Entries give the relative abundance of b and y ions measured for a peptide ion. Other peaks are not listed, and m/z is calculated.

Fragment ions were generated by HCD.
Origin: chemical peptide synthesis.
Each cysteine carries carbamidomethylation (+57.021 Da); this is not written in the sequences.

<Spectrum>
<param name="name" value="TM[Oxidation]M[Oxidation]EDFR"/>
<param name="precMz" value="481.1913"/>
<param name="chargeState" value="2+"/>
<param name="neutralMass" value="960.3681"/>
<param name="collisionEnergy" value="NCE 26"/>
<mz>713.2923 322.1874 430.6675 249.0903 566.2569 640.1953 437.2143 860.3277 175.1190 357.1498 396.1258 525.1683</mz>
<I>1000 970 360 330 230 210 120 80 60 60 50 30</I>
<label>"y5" "y2" "y6++" "b2" "y4" "b5" "y3" "y6" "y1" "y5++" "b3" "b4"</label>
</Spectrum>

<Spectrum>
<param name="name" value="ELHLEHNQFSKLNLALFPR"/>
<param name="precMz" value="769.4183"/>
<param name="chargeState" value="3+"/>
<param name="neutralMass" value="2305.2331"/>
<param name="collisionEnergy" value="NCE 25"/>
<mz>830.4883 943.5724 380.1928 603.3613 964.0311 907.4890 419.2401 738.8834 842.9677 682.3413 716.4454 532.3242 795.9048 501.2436 1032.5605 175.1190 272.1717 493.2769 622.3195 873.4213 579.8533 759.3784 774.4383 852.4468 887.9654 1148.5483 243.1339 618.2938 653.3875 1071.6674 1158.6993 536.3373 1235.5803 1305.7678</mz>
<I>1000 884 814 768 721 628 489 442 442 419 419 372 279 256 256 209 209 186 186 186 163 163 163 163 163 163 140 140 140 140 140 116 116 93</I>
<label>"y7" "y8" "b3" "y5" "y16++" "y15++" "y3" "b12++" "y14++" "b11++" "y6" "y4" "b13++" "b8++" "y17++" "y1" "y2" "b4" "b5" "b7" "y10++" "b6" "y13++" "b14++" "b15++" "b9" "b2" "b10++" "y11++" "y9" "y10" "y9++" "b10" "y11"</label>
</Spectrum>

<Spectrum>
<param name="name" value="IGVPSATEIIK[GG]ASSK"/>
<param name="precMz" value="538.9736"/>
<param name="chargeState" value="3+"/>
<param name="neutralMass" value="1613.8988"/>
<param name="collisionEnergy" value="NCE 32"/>
<mz>673.3698 747.4359 634.3519 860.5200 171.1128 392.2140 989.5626 1090.6102 1248.6794 1161.6473 321.1768 270.1812 234.1448 374.2216 755.3934 147.1128 722.9039 868.4775 624.8433 1345.7322 317.6796 430.7636 525.3031 545.8088 751.4147</mz>
<I>1000 430 420 250 240 210 150 150 140 130 100 80 70 70 70 40 40 40 30 30 20 20 20 20 10</I>
<label>"y12++" "y6" "y5" "y7" "b2" "y4" "y8" "y9" "y11" "y10" "y3" "b3" "y2" "y6++" "b8" "y1" "y13++" "b9" "y11++" "y12" "y5++" "y7++" "b6" "y9++" "y14++"</label>
</Spectrum>

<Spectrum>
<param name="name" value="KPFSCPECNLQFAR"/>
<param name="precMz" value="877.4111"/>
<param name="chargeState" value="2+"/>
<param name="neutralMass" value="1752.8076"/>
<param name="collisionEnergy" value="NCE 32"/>
<mz>1134.5360 1381.5988 813.3636 1528.6671 1625.7198 1294.5667 620.2861 226.1550 373.2234 175.1190 908.4407 460.2554 393.2245 521.2831 1037.4833 246.1561 567.7717 634.3671 647.7870 748.4100 1361.5977 1579.7032</mz>
<I>1000 580 310 270 260 250 170 160 140 130 120 80 70 60 60 50 50 50 50 30 30 30</I>
<label>"y9" "y11" "y13++" "y12" "y13" "y10" "b5" "b2" "b3" "y1" "y7" "b4" "y3" "y4" "y8" "y2" "y9++" "y5" "y10++" "y6" "b11" "b13"</label>
</Spectrum>

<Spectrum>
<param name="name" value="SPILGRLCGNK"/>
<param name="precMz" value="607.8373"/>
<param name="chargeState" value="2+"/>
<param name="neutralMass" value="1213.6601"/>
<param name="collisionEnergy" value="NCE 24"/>
<mz>804.4145 298.1761 564.3214 917.4985</mz>
<I>1000 500 500 500</I>
<label>"y7" "b3" "y10++" "y8"</label>
</Spectrum>

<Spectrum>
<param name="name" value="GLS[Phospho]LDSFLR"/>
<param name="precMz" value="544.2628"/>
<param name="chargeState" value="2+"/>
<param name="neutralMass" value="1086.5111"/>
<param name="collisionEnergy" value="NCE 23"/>
<mz>637.3304 917.4128 522.3035 171.1128 750.4145 338.1112 435.2714 175.1190 288.2030 566.2222 515.7521 459.2101</mz>
<I>1000 770 370 320 280 200 140 110 90 80 70 60</I>
<label>"y5" "y7" "y4" "b2" "y6" "b3" "y3" "y1" "y2" "b5" "y8++" "y7++"</label>
</Spectrum>

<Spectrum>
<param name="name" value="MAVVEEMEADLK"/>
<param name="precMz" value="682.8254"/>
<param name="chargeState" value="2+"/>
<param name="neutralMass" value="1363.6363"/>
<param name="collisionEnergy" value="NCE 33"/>
<mz>203.0849 302.1533 964.4292 1063.4976 835.3866 260.1969 446.2609 706.3440 1162.5660 375.2238 575.3035 147.1128 1233.6031 401.2217 530.2643 532.2524 659.3069</mz>
<I>1000 560 440 410 200 170 140 140 130 100 100 70 60 40 20 20 20</I>
<label>"b2" "b3" "y8" "y9" "y7" "y2" "y4" "y6" "y10" "y3" "y5" "y1" "y11" "b4" "b5" "y9++" "b6"</label>
</Spectrum>

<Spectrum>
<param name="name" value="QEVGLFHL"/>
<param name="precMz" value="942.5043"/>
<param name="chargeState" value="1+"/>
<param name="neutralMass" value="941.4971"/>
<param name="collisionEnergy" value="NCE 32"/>
<mz>269.1608 416.2292 586.3348 685.4032 811.4097 258.1085 414.1983 527.2824 357.1768 529.3133 674.3508</mz>
<I>1000 380 210 180 160 120 100 80 60 60 60</I>
<label>"y2" "y3" "y5" "y6" "b7" "b2" "b4" "b5" "b3" "y4" "b6"</label>
</Spectrum>

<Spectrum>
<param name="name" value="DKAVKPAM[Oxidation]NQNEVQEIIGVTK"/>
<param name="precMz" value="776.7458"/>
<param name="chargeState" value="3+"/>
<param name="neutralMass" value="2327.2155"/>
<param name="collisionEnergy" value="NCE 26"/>
<mz>887.5197 1043.0541 671.8246 893.9538 986.5881 404.2504 414.2347 248.1605 759.4611 1229.6736 721.3588 244.1292 958.0013 517.3344 542.3297 1007.5355 550.2819 607.3033 1115.6306 630.4185 315.1663 849.9094 785.3881 906.4515 147.1128 857.4550 1041.0385 971.4979 444.2635 991.5042 1099.5564 493.7977 347.2289 486.2526 962.9935 1441.7104 429.2311 736.3912 1471.7751 710.4196 1342.6420 1357.7322 679.3698 1091.5623 1213.5994 809.9089 845.4274 1786.9004</mz>
<I>1000 840 750 740 690 630 610 510 510 460 400 390 380 370 320 320 300 300 280 260 240 230 190 190 140 140 140 100 80 80 80 70 60 60 60 60 50 50 50 40 40 40 30 30 30 20 20 20</I>
<label>"y8" "y19++" "b12++" "y16++" "y9" "y4" "b4" "y2" "y7" "y11" "b13++" "b2" "y17++" "y5" "b5" "y18++" "b10++" "b11++" "y10" "y6" "b3" "b15++" "b14++" "b16++" "y1" "b8" "b19++" "b9" "y8++" "b18++" "b10" "y9++" "y3" "b9++" "b17++" "b13" "b8++" "y13++" "y13" "b7" "b12" "y12" "y12++" "b20++" "b11" "y14++" "y15++" "y16"</label>
</Spectrum>